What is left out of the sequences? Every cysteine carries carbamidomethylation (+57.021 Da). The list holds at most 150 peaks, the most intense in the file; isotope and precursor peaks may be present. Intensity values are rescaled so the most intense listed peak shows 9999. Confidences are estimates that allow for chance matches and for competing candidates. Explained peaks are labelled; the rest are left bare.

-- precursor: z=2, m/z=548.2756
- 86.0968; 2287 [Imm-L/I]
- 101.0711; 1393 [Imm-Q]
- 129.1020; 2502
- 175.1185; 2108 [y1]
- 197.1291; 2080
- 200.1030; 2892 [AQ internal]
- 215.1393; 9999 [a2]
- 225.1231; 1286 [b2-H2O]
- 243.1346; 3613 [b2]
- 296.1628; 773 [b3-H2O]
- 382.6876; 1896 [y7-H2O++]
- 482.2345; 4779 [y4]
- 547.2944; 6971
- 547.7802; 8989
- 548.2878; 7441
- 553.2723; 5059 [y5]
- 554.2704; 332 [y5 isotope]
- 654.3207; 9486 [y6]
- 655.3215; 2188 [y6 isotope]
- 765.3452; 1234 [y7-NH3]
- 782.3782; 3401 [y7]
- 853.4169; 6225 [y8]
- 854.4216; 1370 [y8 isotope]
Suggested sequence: ELAQTAGSYR
Estimated probability: 0.99
Chemical formula: C46H74N14O17; Precursor mass error: +0.9 ppm; Share of listed intensity explained: 68%; Bonds covered: 6 of 9; Protein match: Ribosomal RNA large subunit methyltransferase J (rlmJ, Q88D82)

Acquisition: The sample material stems from Pseudomonas putida KT2440. The sample: strain: PaW85 (KT2440 isogenic); material: whole cells; genotype: wild type; medium: M9 glucose + casamino acids; time: mid-log phase. Protease for the digest: trypsin. The instrument used was LTQ Orbitrap XL.